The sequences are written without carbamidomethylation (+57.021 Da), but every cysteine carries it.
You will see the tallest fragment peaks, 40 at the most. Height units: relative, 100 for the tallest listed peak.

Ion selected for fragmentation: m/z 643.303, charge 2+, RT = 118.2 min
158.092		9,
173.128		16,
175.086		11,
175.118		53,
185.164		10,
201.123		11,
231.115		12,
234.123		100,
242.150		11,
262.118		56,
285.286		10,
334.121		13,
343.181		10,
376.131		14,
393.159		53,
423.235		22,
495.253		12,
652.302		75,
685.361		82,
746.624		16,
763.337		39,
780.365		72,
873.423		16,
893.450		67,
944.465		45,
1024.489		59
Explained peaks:
y1-NH3 158.092
y1 175.118
a2 234.123
internal LQ 242.150
b2 262.118
b3-NH3 376.131
b3 393.159
y3 423.235
y6 652.302
y7-NH3 763.337
y7 780.365
y8 893.450
y9 1024.489
Peptide call: NFMLQGGDFTR [0.50]; NFMIQGGDFTR [0.50]
Neutral mass: 1284.591 Da

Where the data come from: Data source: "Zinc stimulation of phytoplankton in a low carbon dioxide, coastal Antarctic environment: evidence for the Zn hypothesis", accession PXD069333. Recorded for this sample: organism: marine phytoplankton community (marine metagenome); material: seawater particulate biomass on GFF filter; setting: coastal Antarctic surface ocean, shipboard incubation. Protease: trypsin. Acquisition was done on Orbitrap Fusion.